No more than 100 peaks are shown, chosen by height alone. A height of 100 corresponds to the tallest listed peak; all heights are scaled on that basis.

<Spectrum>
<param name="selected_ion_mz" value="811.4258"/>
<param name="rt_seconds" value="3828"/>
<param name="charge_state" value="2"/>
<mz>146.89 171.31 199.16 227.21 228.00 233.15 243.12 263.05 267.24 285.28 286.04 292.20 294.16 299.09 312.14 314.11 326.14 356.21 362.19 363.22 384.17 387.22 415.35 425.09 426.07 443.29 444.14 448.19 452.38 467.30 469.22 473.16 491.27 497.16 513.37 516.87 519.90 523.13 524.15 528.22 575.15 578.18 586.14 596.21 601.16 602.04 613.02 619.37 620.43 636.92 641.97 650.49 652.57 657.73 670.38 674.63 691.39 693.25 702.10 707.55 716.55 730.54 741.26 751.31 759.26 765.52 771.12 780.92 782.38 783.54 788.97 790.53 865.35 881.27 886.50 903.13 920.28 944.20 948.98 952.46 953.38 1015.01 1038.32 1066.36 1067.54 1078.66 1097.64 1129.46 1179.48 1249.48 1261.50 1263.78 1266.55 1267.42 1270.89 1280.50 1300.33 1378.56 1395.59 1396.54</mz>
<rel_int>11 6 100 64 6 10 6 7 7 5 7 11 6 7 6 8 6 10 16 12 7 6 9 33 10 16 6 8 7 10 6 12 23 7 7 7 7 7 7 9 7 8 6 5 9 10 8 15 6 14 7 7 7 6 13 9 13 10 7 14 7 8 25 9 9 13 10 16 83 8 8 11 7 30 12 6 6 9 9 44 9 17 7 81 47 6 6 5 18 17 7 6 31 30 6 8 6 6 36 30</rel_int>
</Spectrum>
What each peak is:
| m/z | ion |
|---|---|
| 146.89 | y(1) +K |
| 362.19 | y(3) +SQ |
| 491.27 | y(4) +E |
| 619.37 | y(5) +Q |
| 782.38 | y(6) +Y |
| 881.27 | y(7) +V |
| 952.46 | y(8) +A |
| 1066.36 | y(9) +N |
| 1179.48 | y(10) +I |
| 1266.55 | y(11) +S |
| 1395.59 | y(12) +E |
| 227.21 | b(2) +II |
| 356.21 | b(3) +E |
| 443.29 | b(4) +S |
| 670.38 | b(6) +IN |
| 741.26 | b(7) +A |
| 473.16 | y(4)-H2O |
| 1378.56 | y(12)-NH3 |
| 425.09 | b(4)-H2O |
| 199.16 | a(2) |
| 415.35 | a(4) |
| 528.22 | a(5) |
| 426.07 | b(4)-H2O isotope |
| 444.14 | b(4) isotope |
| 620.43 | y(5) isotope |
| 783.54 | y(6) isotope |
| 953.38 | y(8) isotope |
| 1067.54 | y(9) isotope |
| 1267.42 | y(11) isotope |
| 1396.54 | y(12) isotope |
Proposed sequence: IIESINAVYQESQK (99%)
Mods: none
Formula: C71H116N18O25
Error: +0.7 ppm
Backbone bonds with an ion: 11 of 13
Source protein: GTPase Der (der, D6GPW0)
Location: 339-352
Species: Filifactor alocis
Measured neutral mass: 1620.837 Da
Stretches of unproven order: S12-Q13

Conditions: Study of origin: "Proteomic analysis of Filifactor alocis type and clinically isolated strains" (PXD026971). The analysed material came from Filifactor alocis. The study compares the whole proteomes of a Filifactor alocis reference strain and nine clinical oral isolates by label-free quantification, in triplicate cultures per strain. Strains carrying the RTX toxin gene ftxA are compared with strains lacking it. Peptides were generated by digestion with trypsin. Measured on Orbitrap Fusion (HCD). MS2 resolution: low (0.5 m/z tolerance).